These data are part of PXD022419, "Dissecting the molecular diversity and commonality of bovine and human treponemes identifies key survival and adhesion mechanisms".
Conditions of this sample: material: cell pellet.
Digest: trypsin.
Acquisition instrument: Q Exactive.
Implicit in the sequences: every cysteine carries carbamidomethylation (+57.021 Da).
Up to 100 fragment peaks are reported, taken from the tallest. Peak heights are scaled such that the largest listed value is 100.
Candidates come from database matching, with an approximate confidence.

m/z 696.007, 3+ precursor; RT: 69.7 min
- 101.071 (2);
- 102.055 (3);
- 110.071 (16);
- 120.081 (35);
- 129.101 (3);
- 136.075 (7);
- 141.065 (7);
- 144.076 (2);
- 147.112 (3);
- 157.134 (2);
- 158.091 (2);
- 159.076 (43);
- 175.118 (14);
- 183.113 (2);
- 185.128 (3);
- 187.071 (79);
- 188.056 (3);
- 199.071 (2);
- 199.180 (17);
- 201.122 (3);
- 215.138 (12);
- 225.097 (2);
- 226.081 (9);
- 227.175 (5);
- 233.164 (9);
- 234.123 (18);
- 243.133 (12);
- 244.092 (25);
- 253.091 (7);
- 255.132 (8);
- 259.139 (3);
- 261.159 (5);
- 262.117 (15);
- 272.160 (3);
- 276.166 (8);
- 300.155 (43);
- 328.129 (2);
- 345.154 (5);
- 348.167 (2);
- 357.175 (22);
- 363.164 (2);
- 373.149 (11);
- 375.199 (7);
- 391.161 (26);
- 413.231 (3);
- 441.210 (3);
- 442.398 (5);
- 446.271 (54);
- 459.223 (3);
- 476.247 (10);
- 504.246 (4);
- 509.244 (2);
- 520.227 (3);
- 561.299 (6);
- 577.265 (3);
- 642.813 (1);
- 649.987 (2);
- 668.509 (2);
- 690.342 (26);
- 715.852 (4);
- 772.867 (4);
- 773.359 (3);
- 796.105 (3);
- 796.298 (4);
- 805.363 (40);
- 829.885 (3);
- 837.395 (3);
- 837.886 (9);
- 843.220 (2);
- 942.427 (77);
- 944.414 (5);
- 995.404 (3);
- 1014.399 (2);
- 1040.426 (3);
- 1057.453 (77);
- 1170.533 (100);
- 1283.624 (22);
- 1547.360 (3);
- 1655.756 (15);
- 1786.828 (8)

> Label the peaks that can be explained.
175.118 = y1, 276.166 = y2, 446.271 = y4, 561.299 = y5, 690.342 = y6, 805.363 = y7, 942.427 = y8, 1057.453 = y9, 1170.533 = y10, 1283.624 = y11, 715.852 = y12++, 772.867 = y13++, 837.395 = y14++, 187.071 = b2, 300.155 = b3, 158.091 = y1-NH3, 259.139 = y2-NH3, 1040.426 = y9-NH3, 520.227 = y9-H2O++, 577.265 = y10-NH3++, 1655.756 = y14-H2O, 159.076 = a2, 272.160 = a3, 157.134 = AL-CO internal, 183.113 = VT-H2O internal, 185.128 = AL internal, 199.180 = LL-CO internal, 201.122 = VT internal, 215.138 = LE-CO internal, 225.097 = DH-CO internal, 226.081 = EN-H2O internal, 227.175 = LL internal, 233.164 = FI-CO internal, 234.123 = NF-CO internal, 243.133 = LE internal, 244.092 = EN internal, 253.091 = DH internal, 261.159 = FI internal, 262.117 = NF internal, 357.175 = LEN internal, 373.149 = ENF-H2O internal, 375.199 = NFI internal, 391.161 = ENF internal, 504.246 = LENF internal, 102.055 = Imm-E, 110.071 = Imm-H, 120.081 = Imm-F

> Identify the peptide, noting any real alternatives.
DALLENFILDHDEDAVTR
Conf.: very high

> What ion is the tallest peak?
mz=1170.533; ion=y10; description=the last 10 residues (LDHDEDAVTR), charge 1+